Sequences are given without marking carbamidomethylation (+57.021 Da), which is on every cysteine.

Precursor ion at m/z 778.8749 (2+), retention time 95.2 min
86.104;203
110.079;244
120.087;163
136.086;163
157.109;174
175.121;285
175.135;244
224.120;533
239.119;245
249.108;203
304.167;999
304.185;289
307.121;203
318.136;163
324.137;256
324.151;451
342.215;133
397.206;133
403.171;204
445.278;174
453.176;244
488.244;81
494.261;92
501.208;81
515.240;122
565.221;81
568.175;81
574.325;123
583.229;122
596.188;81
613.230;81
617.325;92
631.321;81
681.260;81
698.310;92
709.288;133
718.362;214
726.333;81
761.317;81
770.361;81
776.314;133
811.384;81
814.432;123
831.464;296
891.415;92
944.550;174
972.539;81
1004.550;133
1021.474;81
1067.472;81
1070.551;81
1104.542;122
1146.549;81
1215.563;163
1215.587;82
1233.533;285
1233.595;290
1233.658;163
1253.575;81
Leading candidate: WHECLISLVDER - 99%
Elemental formula: C68H105N19O21S | Backbone bonds with an ion: 8 of 11 | Species: Helicobacter pylori | Observed mass: 1555.735 Da | Order taken from the database: W1-H2, L8-D10
Marked peaks:
y1-H2O: 157.109
y1: 175.121
y2: 304.167
b2: 324.151
int ECL: 403.171
b3: 453.176
b4: 613.230
y10 2+: 617.325
y5: 631.321
a5: 698.310
y6: 718.362
b5: 726.333
precursor-NH3 2+: 770.361
y7-NH3: 814.432
y7: 831.464
y8: 944.550
b8-H2O: 1021.474
y9: 1104.542
y10-H2O: 1215.587
y10: 1233.595
b10: 1253.575

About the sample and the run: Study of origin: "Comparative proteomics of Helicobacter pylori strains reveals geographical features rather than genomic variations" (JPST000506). Peptides were generated by digestion with trypsin.